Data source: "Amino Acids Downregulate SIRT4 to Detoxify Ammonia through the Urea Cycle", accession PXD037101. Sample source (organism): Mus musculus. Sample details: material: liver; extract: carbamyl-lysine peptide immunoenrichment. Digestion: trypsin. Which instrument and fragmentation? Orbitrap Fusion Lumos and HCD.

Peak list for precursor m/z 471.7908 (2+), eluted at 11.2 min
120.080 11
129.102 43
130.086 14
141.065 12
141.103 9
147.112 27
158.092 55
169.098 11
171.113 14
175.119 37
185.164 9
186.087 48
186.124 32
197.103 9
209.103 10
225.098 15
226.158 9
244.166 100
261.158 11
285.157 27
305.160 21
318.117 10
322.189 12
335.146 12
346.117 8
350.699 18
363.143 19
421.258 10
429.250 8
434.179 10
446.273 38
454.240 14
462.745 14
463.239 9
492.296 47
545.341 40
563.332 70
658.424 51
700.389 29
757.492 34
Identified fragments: y1 +K 147.112 | y2 +N 261.158 | y3 +K(+57.02) 446.273 | y4 +V 545.341 | y5 +L 658.424 | y6 +V 757.492 | b2 +NA 186.087 | b3 +V 285.157 | y1-H2O 129.102 | y1-NH3 130.086 | y3-NH3 429.250 | a2 158.092
Putative peptide: NAVLVK(+57.02)NK
Chance of being right: 0.90
Next best: n/a
Modifications: carbamidomethylation on K6
Mass error: +1.3 ppm
Bond coverage: 6 of 7
Protein match: Murinoglobulin-2 (Mug2, P28666)
Species: Mus musculus